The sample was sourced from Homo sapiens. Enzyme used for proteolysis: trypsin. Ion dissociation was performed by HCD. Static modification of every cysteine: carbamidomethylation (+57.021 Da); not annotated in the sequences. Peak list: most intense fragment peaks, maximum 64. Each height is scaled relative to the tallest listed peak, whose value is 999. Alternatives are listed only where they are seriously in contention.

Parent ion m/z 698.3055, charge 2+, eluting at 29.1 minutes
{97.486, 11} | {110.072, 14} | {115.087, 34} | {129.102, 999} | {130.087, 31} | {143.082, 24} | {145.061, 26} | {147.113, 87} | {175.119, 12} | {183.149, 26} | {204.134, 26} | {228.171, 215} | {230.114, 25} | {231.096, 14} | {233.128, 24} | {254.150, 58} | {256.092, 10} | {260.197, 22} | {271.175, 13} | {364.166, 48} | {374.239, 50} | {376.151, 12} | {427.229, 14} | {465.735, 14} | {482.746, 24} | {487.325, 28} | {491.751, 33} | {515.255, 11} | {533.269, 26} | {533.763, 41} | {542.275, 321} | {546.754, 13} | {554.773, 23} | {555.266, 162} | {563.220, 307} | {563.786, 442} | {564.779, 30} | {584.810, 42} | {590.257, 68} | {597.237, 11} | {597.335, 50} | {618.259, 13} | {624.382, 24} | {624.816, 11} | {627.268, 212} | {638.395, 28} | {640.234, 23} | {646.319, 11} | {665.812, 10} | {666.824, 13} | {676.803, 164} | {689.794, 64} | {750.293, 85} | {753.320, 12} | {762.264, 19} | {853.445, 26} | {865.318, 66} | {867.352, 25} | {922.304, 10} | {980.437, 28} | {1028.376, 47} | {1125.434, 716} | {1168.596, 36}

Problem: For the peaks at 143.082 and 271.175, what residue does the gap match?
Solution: The gap amounts to 128.093; the matching residue is lysine (K) at residue mass 128.095.

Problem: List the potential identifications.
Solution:
1. (+43.01)-VKPYDCPECGK 99%

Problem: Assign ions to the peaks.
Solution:
y1 +K 147.113
y2 +G 204.134
y3 +C 364.166
y5 +PE 590.257
y6 +C 750.293
y7 +D 865.318
y8 +Y 1028.376
y9 +P 1125.434
y9^2 563.220
y10^2 +K 627.268
b1 +(+43.01)-V 143.082
b2 +K 271.175
b5 +PYD 646.319
y1-H2O 129.102
y1-NH3 130.087
y10-H2O^2 618.259
b2-NH3 254.150
a1 115.087
prec-NH3^2 689.794
int(PYD) 376.151

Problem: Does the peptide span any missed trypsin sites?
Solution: Zero.